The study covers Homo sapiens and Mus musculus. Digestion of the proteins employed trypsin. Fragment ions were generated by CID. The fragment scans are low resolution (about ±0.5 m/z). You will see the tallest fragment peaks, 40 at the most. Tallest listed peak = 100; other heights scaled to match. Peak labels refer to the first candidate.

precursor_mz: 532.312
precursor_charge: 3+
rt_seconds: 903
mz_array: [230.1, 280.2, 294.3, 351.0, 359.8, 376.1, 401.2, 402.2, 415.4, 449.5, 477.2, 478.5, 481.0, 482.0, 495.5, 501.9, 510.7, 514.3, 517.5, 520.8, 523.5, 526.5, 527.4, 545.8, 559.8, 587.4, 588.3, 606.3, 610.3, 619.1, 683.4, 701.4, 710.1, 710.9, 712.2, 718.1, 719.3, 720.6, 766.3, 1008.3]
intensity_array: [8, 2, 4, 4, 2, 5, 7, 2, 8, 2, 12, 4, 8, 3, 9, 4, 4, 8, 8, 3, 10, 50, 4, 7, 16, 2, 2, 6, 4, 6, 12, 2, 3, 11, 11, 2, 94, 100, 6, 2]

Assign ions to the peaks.
y1 +K[+229.1629] = 376.1, y2 +T = 477.2, y3 +E = 606.3, y4 +C[+57.0215] = 766.3, y6 +NQ = 1008.3, b1 +[+229.1629]-K[+229.1629] = 587.4, b1(2+) = 294.3, b2 +N = 701.4, b3(2+) +Q = 415.4, b4(2+) +C[+57.0215] = 495.5, b5(2+) +E = 559.8, b6(2+) +T = 610.3, y3-H2O = 588.3, b2-H2O = 683.4, prec-H2O(3+) = 526.5

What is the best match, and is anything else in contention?
[+229.1629]-K[+229.1629]NQC[+57.0215]ETK[+229.1629]
How sure: confident
Not ruled out: none

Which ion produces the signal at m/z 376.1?
Identity of m/z 376.1: y1 - the last residue (K), charge 1+.